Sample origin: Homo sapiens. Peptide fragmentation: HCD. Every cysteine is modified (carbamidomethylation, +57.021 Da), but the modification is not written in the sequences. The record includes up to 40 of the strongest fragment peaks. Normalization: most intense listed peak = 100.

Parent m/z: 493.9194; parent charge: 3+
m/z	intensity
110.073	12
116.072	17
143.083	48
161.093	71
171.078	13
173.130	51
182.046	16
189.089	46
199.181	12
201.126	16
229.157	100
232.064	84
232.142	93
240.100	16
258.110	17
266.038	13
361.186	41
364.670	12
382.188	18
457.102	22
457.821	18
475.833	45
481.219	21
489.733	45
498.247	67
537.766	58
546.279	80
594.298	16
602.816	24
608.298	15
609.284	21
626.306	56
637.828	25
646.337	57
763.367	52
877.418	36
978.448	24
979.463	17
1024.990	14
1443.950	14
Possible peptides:
1. TSSLLTNHQHEGR, 0.99
Modified residues: none; Intensity explained: 67%; Protein's organism: Homo sapiens; Observed mass: 1478.736 Da
Peak annotations: 110.073 -> immonium H, 161.093 -> a2, 171.078 -> b2-H2O, 173.130 -> internal-SL-CO, 189.089 -> b2, 201.126 -> internal-SL, 232.142 -> y2, 258.110 -> b3-H2O, 361.186 -> y3, 382.188 -> y6++, 481.219 -> y4-NH3, 489.733 -> y8++, 498.247 -> y4, 537.766 -> y9-NH3++, 546.279 -> y9++, 594.298 -> y10-NH3++, 602.816 -> y10++, 608.298 -> y5-H2O, 609.284 -> y5-NH3, 626.306 -> y5, 637.828 -> y11-NH3++, 646.337 -> y11++, 763.367 -> y6, 877.418 -> y7